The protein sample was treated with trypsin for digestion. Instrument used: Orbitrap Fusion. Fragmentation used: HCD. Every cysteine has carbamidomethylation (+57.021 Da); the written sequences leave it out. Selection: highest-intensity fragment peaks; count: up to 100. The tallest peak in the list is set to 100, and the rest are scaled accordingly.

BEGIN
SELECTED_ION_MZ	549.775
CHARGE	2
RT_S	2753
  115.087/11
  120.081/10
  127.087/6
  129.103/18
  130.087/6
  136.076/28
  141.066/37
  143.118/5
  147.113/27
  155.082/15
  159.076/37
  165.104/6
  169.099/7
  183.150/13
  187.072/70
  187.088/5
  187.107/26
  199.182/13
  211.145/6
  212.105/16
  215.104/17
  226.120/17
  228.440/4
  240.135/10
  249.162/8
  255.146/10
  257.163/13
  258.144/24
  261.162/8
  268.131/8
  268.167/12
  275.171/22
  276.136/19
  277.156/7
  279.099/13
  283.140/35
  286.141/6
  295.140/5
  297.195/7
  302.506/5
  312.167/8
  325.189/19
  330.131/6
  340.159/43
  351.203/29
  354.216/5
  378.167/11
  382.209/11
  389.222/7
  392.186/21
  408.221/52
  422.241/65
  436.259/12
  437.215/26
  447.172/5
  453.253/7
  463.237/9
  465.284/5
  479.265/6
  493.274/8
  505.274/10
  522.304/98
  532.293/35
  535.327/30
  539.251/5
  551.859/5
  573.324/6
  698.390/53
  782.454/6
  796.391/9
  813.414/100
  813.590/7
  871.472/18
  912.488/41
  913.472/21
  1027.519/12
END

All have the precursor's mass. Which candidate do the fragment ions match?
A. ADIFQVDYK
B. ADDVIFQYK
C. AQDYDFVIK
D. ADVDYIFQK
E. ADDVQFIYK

Option D. Series b and y, matched ions: 4 for A, 5 for B, 2 for C, 11 for D and 5 for E.

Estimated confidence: 99%
Marked peaks:
imm F 120.08
y1-18 129.10
y1-17 130.09
imm Y 136.08
y1 147.11
a2 159.08
b2 187.07
y2-18 257.16
a3 258.14
b3-18 268.13
y4(2+) 268.17
y2 275.17
b3 286.14
internal DVD 330.13
internal VDY 378.17
internal IFQ 389.22
internal DYI 392.19
y3 422.24
y4 535.33
internal DYIF 539.25
y5 698.39
y6-17 796.39
y6 813.41
y7 912.49
y8 1027.52